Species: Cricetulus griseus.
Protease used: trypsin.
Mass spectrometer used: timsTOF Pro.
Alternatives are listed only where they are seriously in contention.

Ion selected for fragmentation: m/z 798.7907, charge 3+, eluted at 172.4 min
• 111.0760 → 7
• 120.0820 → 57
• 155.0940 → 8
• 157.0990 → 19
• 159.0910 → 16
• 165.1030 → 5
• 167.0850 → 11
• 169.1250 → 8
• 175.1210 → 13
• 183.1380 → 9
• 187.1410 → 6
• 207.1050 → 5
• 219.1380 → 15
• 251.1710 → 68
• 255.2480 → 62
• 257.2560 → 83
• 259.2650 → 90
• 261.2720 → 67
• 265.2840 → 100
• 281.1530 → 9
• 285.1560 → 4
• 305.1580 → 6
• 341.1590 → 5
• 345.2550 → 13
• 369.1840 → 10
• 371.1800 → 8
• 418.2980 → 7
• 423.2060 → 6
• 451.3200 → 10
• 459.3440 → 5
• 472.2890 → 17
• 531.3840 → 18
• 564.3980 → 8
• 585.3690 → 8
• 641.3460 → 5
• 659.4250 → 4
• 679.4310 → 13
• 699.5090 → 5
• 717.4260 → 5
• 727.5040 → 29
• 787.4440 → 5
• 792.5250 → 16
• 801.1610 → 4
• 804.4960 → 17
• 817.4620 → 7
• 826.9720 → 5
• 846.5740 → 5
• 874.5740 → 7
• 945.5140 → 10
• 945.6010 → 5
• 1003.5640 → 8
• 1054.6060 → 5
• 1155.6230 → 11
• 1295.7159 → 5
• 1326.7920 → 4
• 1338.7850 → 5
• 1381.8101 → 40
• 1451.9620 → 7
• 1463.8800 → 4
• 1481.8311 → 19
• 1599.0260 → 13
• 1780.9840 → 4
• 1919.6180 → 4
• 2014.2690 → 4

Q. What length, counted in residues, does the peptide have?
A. 18 residues long.

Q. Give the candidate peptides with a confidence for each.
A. [TMTpro]-LLPVFAQTFQQTMLPSIR, 99%

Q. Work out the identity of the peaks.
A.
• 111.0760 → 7 n/a
• 120.0820 → 57 F immonium
• 155.0940 → 8 n/a
• 157.0990 → 19 n/a
• 159.0910 → 16 n/a
• 165.1030 → 5 n/a
• 167.0850 → 11 n/a
• 169.1250 → 8 n/a
• 175.1210 → 13 y1
• 183.1380 → 9 n/a
• 187.1410 → 6 n/a
• 207.1050 → 5 n/a
• 219.1380 → 15 n/a
• 251.1710 → 68 n/a
• 255.2480 → 62 n/a
• 257.2560 → 83 n/a
• 259.2650 → 90 n/a
• 261.2720 → 67 n/a
• 265.2840 → 100 n/a
• 281.1530 → 9 n/a
• 285.1560 → 4 n/a
• 305.1580 → 6 n/a
• 341.1590 → 5 n/a
• 345.2550 → 13 n/a
• 369.1840 → 10 n/a
• 371.1800 → 8 n/a
• 418.2980 → 7 b1
• 423.2060 → 6 n/a
• 451.3200 → 10 n/a
• 459.3440 → 5 n/a
• 472.2890 → 17 y4
• 531.3840 → 18 b2
• 564.3980 → 8 n/a
• 585.3690 → 8 y5
• 641.3460 → 5 n/a
• 659.4250 → 4 n/a
• 679.4310 → 13 n/a
• 699.5090 → 5 a4
• 717.4260 → 5 n/a
• 727.5040 → 29 b4
• 787.4440 → 5 n/a
• 792.5250 → 16 n/a
• 801.1610 → 4 n/a
• 804.4960 → 17 n/a
• 817.4620 → 7 y7
• 826.9720 → 5 n/a
• 846.5740 → 5 a5
• 874.5740 → 7 b5
• 945.5140 → 10 y8
• 945.6010 → 5 b6
• 1003.5640 → 8 n/a
• 1054.6060 → 5 n/a
• 1155.6230 → 11 n/a
• 1295.7159 → 5 n/a
• 1326.7920 → 4 n/a
• 1338.7850 → 5 n/a
• 1381.8101 → 40 n/a
• 1451.9620 → 7 n/a
• 1463.8800 → 4 n/a
• 1481.8311 → 19 n/a
• 1599.0260 → 13 n/a
• 1780.9840 → 4 n/a
• 1919.6180 → 4 n/a
• 2014.2690 → 4 n/a

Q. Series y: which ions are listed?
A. y1, y4, y5, y7 and y8.

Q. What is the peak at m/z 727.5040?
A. The annotation at m/z 727.5040 is b4, which stands for the first 4 residues (LLPV), charge 1+.